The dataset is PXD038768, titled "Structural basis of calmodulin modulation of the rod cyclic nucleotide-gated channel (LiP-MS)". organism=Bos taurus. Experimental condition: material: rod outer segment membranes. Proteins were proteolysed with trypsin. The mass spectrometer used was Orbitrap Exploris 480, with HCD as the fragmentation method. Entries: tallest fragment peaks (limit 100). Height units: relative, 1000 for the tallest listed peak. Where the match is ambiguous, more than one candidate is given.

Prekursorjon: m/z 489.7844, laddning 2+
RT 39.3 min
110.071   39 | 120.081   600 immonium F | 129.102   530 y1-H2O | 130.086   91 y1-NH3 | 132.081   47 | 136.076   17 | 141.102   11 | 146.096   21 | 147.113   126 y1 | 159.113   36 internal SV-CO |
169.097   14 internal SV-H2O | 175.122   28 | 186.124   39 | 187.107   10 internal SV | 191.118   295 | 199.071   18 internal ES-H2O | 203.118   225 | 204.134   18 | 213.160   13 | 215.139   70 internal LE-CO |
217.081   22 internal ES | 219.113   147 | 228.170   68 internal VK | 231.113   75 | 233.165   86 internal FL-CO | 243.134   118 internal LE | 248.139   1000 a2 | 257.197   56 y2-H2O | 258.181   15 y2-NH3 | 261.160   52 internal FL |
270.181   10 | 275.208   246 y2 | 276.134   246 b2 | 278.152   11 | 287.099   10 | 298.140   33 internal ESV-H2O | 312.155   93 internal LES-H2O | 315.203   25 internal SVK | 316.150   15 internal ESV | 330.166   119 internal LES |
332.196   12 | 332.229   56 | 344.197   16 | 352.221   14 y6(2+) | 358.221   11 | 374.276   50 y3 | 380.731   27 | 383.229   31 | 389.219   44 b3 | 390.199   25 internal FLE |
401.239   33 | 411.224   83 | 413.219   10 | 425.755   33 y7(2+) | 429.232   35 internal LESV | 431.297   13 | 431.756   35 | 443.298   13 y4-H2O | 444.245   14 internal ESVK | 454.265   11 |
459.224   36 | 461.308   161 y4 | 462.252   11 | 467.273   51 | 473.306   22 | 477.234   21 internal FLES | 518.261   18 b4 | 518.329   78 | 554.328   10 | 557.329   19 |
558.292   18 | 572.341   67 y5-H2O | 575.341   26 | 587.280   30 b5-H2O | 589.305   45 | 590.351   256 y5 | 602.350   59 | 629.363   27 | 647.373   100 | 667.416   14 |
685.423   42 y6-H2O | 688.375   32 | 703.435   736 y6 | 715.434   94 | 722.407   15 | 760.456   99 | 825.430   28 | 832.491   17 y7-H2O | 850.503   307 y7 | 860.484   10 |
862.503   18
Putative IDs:
1. [Carbamidomethyl]-AFLESVKK, 0.85
2. another sequence or form, 0.15
Modifications: carbamidomethylation on the N-terminus | Calculated monoisotopic mass: 977.5546 Da | Share of listed intensity explained: 72% | Bond coverage: 7 of 7 | Source protein: Peripherin-2 (PRPH2, P17810) | Residues: 318-325 | Taxon: Bos taurus | Precursor neutral mass: 977.554 Da | Order taken from the database: none